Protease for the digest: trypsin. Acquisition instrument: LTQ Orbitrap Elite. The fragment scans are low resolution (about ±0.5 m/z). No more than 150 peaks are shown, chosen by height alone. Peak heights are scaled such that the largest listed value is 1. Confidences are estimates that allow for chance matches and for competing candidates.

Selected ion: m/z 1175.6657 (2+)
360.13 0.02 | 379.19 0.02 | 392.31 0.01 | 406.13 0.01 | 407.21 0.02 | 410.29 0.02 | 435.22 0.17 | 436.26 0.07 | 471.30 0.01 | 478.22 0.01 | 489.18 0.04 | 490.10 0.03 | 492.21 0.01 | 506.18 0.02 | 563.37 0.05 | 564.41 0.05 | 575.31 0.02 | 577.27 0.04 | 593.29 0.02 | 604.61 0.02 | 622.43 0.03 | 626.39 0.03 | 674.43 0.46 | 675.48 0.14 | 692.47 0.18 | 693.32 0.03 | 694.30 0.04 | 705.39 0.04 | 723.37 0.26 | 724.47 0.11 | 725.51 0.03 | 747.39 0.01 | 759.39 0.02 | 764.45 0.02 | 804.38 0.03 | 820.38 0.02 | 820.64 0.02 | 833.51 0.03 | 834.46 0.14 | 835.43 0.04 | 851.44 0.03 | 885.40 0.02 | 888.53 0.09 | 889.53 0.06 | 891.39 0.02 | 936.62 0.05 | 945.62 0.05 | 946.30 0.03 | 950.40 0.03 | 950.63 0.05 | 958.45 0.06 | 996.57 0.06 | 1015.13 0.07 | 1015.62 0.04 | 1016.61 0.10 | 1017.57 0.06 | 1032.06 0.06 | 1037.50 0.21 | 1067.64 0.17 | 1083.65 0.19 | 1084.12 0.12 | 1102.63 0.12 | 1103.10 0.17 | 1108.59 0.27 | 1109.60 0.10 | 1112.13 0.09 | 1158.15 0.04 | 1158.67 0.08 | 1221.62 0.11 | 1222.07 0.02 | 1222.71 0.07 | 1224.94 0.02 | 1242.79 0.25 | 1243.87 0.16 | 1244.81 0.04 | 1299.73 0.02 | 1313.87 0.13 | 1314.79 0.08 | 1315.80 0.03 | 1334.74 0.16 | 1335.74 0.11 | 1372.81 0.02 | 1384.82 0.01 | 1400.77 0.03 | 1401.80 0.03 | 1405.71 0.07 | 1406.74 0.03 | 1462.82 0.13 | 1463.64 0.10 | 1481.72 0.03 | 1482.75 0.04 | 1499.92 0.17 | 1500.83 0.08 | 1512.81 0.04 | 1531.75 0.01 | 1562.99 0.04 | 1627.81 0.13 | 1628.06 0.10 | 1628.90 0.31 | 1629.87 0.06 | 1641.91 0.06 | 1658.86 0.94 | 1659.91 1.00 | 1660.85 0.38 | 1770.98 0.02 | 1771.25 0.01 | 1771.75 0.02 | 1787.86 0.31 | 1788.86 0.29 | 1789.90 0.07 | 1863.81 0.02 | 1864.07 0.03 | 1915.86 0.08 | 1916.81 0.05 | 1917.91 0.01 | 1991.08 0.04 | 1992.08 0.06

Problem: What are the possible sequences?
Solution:
#1 ALHLKEPVGALIASVQPHEAAAK (prob. 99%)

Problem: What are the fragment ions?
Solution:
407.21 a4
435.22 b4
436.26 b4 iso1
489.18 y5
563.37 b5
626.39 y6
674.43 b6-H2O
675.48 b6-H2O iso1
692.47 b6
693.32 b6 iso1
705.39 y7-H2O
723.37 y7
724.47 y7 iso1
833.51 y8-H2O
834.46 y8-NH3
835.43 y8-NH3 iso1
851.44 y8
888.53 b8
889.53 b8 iso1
945.62 b9
950.63 y9
958.45 y19^2+
1015.13 y20^2+
1016.61 b10
1017.57 b10 iso1
1037.50 y10
1083.65 y21^2+
1102.63 b22^2+
1108.59 y11
1109.60 y11 iso1
1221.62 y12
1242.79 b12
1243.87 b12 iso1
1313.87 b13
1314.79 b13 iso1
1334.74 y13
1335.74 y13 iso1
1400.77 b14
1405.71 y14
1406.74 y14 iso1
1462.82 y15
1463.64 y15 iso1
1499.92 b15
1500.83 b15 iso1
1627.81 b16
1641.91 y17-NH3
1658.86 y17
1659.91 y17 iso1
1770.98 y18-NH3
1787.86 y18
1788.86 y18 iso1
1991.08 b19

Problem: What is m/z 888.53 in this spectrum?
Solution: The signal at m/z 888.53 is annotated b8: the first 8 residues (ALHLKEPV), charge 1+.